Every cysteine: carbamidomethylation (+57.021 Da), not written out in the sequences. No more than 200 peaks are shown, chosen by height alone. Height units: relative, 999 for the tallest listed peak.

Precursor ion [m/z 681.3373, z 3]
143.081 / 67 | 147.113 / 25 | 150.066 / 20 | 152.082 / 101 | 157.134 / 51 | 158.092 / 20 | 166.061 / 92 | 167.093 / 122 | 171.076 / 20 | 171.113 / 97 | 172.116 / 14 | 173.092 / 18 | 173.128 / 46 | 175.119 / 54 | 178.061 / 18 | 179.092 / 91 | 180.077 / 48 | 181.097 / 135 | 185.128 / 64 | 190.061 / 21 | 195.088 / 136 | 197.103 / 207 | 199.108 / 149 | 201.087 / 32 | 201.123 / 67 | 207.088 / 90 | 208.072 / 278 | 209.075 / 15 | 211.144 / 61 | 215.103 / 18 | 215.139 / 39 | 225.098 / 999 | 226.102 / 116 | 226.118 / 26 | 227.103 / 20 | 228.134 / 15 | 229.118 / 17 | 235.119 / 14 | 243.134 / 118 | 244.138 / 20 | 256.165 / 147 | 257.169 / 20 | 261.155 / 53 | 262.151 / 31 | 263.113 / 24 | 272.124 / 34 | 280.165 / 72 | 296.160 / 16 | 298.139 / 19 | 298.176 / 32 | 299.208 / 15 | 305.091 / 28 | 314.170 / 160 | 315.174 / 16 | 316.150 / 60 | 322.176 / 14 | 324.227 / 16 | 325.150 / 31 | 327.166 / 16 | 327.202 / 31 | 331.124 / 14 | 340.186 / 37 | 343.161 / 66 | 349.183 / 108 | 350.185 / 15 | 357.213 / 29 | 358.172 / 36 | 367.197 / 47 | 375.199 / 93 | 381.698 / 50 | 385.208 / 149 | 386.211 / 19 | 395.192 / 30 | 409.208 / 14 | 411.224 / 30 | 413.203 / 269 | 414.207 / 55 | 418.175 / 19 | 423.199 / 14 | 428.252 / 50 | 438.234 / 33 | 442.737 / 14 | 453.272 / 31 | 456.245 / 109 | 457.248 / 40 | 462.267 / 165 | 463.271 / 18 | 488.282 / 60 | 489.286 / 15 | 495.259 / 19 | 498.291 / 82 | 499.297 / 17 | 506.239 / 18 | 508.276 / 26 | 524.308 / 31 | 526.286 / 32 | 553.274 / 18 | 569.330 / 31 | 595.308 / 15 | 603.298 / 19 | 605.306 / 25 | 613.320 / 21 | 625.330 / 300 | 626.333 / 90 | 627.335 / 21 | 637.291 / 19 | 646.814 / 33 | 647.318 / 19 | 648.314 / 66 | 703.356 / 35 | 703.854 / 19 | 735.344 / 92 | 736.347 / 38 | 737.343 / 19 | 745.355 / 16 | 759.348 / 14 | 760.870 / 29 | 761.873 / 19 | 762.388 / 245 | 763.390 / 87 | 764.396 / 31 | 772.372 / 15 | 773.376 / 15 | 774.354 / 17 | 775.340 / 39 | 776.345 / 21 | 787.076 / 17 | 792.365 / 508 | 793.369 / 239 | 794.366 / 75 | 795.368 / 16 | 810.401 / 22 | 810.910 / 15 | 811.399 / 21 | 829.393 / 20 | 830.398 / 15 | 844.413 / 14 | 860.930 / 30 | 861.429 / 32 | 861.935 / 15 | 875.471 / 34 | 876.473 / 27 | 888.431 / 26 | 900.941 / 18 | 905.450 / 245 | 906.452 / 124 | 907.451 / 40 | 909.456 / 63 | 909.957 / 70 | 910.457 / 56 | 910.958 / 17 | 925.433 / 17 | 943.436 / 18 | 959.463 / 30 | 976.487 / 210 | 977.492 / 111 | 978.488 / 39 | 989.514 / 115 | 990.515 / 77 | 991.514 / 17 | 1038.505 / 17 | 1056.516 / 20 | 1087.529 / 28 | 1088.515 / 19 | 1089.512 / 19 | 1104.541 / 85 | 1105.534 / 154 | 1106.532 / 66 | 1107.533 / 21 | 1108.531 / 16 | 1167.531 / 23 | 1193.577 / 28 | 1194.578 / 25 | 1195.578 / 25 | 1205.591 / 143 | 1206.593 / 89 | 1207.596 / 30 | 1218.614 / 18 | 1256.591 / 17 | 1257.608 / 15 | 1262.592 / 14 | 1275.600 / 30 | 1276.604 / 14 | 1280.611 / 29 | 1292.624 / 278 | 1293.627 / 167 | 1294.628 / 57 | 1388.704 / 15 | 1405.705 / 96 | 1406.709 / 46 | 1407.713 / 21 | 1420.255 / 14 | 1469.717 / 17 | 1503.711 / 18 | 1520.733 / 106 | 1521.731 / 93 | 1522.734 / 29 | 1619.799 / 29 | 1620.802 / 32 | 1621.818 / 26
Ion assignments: y(1) +R at 175.119; y(2) +S at 262.151; y(3) +S at 349.183; y(4) +L at 462.267; y(5) +Y at 625.330; y(6) +H at 762.388; y(6)²⁺ at 381.698; y(7) +L at 875.471; y(8) +N at 989.514; y(8)²⁺ at 495.259; y(9) +D at 1104.541; y(10) +T at 1205.591; y(10)²⁺ at 603.298; y(11) +S at 1292.624; y(11)²⁺ at 646.814; y(12) +L at 1405.705; y(12)²⁺ at 703.356; y(13) +D at 1520.733; y(13)²⁺ at 760.870; y(14) +V at 1619.799; y(14)²⁺ at 810.401; y(15)²⁺ +T at 860.930; y(16)²⁺ +P at 909.456; b(2) +SH at 225.098; b(4) +PT at 423.199; b(6) +VD at 637.291; b(11) at 1167.531; b(12) +L at 1280.611; y(1)-NH3 at 158.092; y(2)-H2O at 244.138; y(6)-NH3 at 745.355; y(11)-NH3 at 1275.600; y(13)-NH3 at 1503.711; y(16)-NH3²⁺ at 900.941; b(2)-H2O at 207.088; b(12)-H2O at 1262.592; b(17)-H2O²⁺ at 925.433; a(2) at 197.103; PTV-H2O internal at 280.165; TVD-H2O internal at 298.139; PTV internal at 298.176; TVD internal at 316.150; TDN internal at 331.124; DNL internal at 343.161; PTVD internal at 413.203; PTVDL internal at 526.286; PTVDLS internal at 613.320; b(2) M+1 at 226.102; b(2) M+2 at 227.103; y(3) M+1 at 350.185; PTVD internal M+1 at 414.207; y(4) M+1 at 463.271; y(5) M+1 at 626.333; y(5) M+2 at 627.335; y(11)²⁺ M+1 at 647.318; y(12)²⁺ M+1 at 703.854; y(6) M+1 at 763.390; y(6) M+2 at 764.396; y(14)²⁺ M+1 at 810.910; y(15)²⁺ M+1 at 861.429; y(15)²⁺ M+2 at 861.935; y(7) M+1 at 876.473; y(16)²⁺ M+1 at 909.957; y(16)²⁺ M+2 at 910.457; y(16)²⁺ M+3 at 910.958; y(8) M+1 at 990.515; y(8) M+2 at 991.514; y(10) M+1 at 1206.593; y(10) M+2 at 1207.596; y(11)-NH3 M+1 at 1276.604; y(11) M+1 at 1293.627; y(11) M+2 at 1294.628; y(12) M+1 at 1406.709; y(12) M+2 at 1407.713; y(13) M+1 at 1521.731; y(13) M+2 at 1522.734; y(14) M+1 at 1620.802; y(14) M+2 at 1621.818
Ranking: {"SHPTVDLSTDNLHYLSSR": 0.99}
Modifications: none | Precursor error: +1.8 ppm | Bond coverage: 16 of 17 | From protein: Serine protease 59, putative (prss59, A0A8C4GZ37) | Protein positions: 123-140 | Protein's organism: Dicentrarchus labrax | Measured neutral mass: 2040.990 Da
Probable second peptide in the scan: AALEALGSCLNNK (2+, m/z 680.85): b(2) at 143.081; y(1) at 147.113; b(3) at 256.165; y(2) at 261.155; y(3) at 375.199; b(4) at 385.208; b(5) at 456.245; y(4) at 488.282; b(6) at 569.330; y(5) at 648.314; y(6) at 735.344; y(7) at 792.365; y(8) at 905.450; y(9) at 976.487; y(10) at 1105.534; y(11) at 1218.614

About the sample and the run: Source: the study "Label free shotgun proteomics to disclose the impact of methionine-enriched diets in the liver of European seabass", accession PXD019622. The sample was sourced from Dicentrarchus labrax. Conditions of this sample: material: liver; time: 85 days of feeding. Protein cleavage by trypsin. What were the spectra measured on? Q Exactive.